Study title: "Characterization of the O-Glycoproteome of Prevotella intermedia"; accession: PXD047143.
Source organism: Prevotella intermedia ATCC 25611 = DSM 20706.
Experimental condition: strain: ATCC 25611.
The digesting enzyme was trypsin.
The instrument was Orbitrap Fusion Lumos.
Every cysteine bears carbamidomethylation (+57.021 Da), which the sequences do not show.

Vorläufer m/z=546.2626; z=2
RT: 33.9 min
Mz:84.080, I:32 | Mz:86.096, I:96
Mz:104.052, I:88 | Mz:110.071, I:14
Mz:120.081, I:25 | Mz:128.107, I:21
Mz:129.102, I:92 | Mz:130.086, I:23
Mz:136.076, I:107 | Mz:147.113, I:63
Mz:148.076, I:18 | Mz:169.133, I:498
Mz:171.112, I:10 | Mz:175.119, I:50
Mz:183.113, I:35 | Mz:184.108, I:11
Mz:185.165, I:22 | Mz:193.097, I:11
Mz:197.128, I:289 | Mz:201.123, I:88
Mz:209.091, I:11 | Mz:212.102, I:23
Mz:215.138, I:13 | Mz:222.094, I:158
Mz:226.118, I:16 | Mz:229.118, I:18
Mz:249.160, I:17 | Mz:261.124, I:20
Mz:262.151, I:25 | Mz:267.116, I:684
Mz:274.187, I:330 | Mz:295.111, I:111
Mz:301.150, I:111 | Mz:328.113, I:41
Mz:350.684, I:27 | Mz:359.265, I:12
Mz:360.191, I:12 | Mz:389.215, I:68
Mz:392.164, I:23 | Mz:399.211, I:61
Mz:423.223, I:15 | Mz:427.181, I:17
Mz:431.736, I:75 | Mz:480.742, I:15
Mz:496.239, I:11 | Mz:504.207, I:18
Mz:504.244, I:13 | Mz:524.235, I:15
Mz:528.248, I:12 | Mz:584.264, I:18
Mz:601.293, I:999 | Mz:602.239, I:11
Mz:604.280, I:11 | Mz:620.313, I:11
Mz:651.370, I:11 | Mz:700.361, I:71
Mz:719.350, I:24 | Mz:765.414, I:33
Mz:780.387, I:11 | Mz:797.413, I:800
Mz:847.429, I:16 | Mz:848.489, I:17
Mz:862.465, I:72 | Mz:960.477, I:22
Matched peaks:
imm(M): 104.05
imm(Y): 136.08
internal PV-CO: 169.13
y1: 175.12
internal PV: 197.13
internal YP: 261.12
a2: 267.12
y2: 274.19
b2: 295.11
y5++: 301.15
internal PDD: 328.11
y6++: 350.68
internal YPV: 360.19
y3: 389.22
b3: 392.16
y7++: 399.21
internal VPDD: 427.18
y8++: 480.74
y4: 504.24
internal PVPDD: 524.24
y5-NH3: 584.26
y5: 601.29
y6: 700.36
y7-NH3: 780.39
y7: 797.41
y8: 960.48
Peptide candidates: {"MYPVPDDVR": "99%"}
Modified residues: none
Monoisotopic mass: 1090.5117 Da
Precursor mass error: -1.0 ppm
Backbone bonds with an ion: 8 of 8
Precursor neutral mass: 1090.511 Da
Apparently also in the isolation window: EVPNYEVLK, charge 2, m/z 545.79; its peaks: y1 147.11, b2 229.12, y3 359.27, y5 651.37, y6 765.41, y7 862.47